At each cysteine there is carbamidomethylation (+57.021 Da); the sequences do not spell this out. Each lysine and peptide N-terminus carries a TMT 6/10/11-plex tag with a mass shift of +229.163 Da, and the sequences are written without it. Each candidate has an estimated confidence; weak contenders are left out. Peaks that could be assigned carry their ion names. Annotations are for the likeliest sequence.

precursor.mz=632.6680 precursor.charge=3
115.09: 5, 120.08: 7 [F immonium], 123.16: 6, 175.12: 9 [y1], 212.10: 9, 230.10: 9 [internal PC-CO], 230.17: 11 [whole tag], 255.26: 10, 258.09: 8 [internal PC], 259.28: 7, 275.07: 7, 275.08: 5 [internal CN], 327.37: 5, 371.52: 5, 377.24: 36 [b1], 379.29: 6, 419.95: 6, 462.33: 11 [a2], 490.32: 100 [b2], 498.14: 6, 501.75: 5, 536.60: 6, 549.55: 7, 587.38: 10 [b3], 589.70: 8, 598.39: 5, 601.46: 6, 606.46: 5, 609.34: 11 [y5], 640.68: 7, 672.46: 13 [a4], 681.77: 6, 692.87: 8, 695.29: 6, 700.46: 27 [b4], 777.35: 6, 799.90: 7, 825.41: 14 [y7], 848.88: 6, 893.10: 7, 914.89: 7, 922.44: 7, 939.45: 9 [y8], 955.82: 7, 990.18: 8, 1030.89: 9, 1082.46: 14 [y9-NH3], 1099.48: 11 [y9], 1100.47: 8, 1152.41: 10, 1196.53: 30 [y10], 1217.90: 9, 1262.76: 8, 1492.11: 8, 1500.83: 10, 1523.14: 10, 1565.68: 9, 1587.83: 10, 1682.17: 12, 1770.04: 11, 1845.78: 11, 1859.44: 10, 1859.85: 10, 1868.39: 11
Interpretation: FIPLPCNSETVFSR
Match confidence: almost certain
Other candidates: none close
Molecular formula: C83[13C]4H135N20[15N]O24S
Calculated monoisotopic mass: 1894.9814 Da
Protein's organism: Mytilus galloprovincialis
Precursor neutral mass: 1894.982 Da
Residues the ladder does not order: S8-E9, T10-S13

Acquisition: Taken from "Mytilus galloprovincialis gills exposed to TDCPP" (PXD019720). The origin of the sample is Mytilus galloprovincialis. Sample conditions: run type: fraction series; material: gills; mixed conditions: control, solvent control (acetone) and TDCPP 10 µg/L at 7 and 28 days; extract: high pH reversed-phase peptide fraction; fraction: fraction 7. Protein cleavage by trypsin. Note that the instrument was LTQ Orbitrap Elite.